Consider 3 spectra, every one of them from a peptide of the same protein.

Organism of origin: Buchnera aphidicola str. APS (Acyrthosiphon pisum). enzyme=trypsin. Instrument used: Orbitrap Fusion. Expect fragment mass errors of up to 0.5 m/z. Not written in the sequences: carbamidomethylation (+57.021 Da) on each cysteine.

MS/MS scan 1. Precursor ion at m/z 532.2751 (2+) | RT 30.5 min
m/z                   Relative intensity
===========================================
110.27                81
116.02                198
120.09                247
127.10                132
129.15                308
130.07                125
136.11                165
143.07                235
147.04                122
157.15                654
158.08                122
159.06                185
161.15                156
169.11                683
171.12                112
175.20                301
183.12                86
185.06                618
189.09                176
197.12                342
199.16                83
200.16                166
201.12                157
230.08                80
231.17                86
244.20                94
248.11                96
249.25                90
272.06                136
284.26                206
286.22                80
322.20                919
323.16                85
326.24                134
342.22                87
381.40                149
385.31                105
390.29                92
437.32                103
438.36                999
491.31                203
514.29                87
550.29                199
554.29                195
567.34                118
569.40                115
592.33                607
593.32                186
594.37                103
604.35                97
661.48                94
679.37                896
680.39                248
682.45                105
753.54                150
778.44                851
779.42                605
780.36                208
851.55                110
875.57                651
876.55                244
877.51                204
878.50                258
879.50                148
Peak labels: y1 +R at 175.20, y2 +F at 322.20, y3 +D at 437.32, y4 +L at 550.29, y5 +E at 679.37, y6 +V at 778.44, y7 +P at 875.57, y7(2+) at 438.36, b2 +ST at 189.09, b3 +P at 286.22, b4 +V at 385.31, b5 +E at 514.29, y1-18 at 157.15, b2-18 at 171.12, a2 at 161.15, imm. F at 120.09, y5+i at 680.39, y7+i at 876.55
Peptide call: STPVELDFR
Est. probability: 99%
Could also be: none close

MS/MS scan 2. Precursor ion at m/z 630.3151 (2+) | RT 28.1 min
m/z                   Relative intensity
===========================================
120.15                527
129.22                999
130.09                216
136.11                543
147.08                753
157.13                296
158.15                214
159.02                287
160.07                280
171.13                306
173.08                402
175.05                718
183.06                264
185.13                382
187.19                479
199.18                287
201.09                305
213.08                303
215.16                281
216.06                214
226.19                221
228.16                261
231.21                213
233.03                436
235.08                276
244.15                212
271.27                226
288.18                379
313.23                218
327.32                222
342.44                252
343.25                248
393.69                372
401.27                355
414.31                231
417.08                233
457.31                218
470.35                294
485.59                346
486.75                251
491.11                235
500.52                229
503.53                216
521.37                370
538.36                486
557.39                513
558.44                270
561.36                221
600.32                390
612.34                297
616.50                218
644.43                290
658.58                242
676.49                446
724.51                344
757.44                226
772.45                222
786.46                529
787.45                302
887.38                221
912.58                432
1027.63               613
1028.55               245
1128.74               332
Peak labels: y1 +R at 175.05, y2 +I at 288.18, y3 +L at 401.27, y4 +H at 538.36, y5 +W at 724.51, y7 +ST at 912.58, y8 +D at 1027.63, y9 +T at 1128.74, b2 +MT at 233.03, y1-18 at 157.13, y2-17 at 271.27, b2-18 at 215.16, b4-18 at 417.08, imm. W at 159.02, y8+i at 1028.55
Peptide call: MTDSTWHLIR
Est. probability: 99%
Could also be: none close

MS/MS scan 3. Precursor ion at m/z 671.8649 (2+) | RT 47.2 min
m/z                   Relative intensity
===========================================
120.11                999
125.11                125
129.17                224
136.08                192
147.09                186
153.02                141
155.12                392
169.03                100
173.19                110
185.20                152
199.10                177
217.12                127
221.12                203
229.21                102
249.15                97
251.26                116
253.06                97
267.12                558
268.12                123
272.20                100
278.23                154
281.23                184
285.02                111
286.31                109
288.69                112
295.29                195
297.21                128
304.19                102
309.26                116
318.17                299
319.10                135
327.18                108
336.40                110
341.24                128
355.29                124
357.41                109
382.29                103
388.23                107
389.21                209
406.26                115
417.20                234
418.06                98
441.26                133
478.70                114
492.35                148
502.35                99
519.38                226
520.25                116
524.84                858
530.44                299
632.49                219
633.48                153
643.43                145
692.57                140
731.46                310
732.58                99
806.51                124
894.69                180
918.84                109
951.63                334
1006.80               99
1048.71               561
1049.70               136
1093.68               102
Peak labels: y1 +K at 147.09, y2 +M at 278.23, y3 +Q at 406.26, y4 +I at 519.38, y5 +L at 632.49, y6 +V at 731.46, y7 +Y at 894.69, y8 +G at 951.63, y9 +P at 1048.71, y9(2+) at 524.84, b2 +FF at 295.29, y1-18 at 129.17, y4-17 at 502.35, b7-18 at 806.51, a2 at 267.12, imm. Y at 136.08, y6+i at 732.58, y9+i at 1049.70
Peptide call: FFPGYVLIQMK
Est. probability: 99%
Could also be: none close

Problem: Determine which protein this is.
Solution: Transcription termination/antitermination protein NusG (nusG, P57151).

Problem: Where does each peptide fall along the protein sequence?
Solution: FFPGYVLIQMK (64-74), MTDSTWHLIR (75-84), STPVELDFR (168-176).

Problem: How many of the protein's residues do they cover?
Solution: 30/181 residues (17%).